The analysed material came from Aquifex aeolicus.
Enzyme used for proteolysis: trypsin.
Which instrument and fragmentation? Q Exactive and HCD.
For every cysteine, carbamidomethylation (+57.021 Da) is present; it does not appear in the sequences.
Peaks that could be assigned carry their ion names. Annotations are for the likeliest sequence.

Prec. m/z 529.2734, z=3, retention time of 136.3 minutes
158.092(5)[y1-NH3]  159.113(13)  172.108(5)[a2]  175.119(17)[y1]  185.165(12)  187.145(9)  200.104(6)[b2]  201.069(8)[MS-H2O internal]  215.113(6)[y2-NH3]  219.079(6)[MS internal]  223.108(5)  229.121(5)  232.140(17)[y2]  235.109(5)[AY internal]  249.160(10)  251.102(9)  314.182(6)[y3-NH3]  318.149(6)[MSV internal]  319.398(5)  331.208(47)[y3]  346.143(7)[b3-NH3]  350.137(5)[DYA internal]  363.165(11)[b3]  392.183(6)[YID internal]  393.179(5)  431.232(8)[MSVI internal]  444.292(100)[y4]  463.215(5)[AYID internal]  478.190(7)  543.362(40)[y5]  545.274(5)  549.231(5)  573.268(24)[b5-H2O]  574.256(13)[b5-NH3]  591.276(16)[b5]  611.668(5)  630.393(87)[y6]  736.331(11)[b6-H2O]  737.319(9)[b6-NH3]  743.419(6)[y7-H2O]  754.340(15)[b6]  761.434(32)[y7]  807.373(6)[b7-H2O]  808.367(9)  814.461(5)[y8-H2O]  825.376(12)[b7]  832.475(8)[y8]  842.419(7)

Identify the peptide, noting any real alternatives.
* QAYIDYAMSVIVGR 99%

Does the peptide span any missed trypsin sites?
No site was missed.

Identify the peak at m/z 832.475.
That peak, m/z 832.475, is y8: the last 8 residues (AMSVIVGR), charge 1+.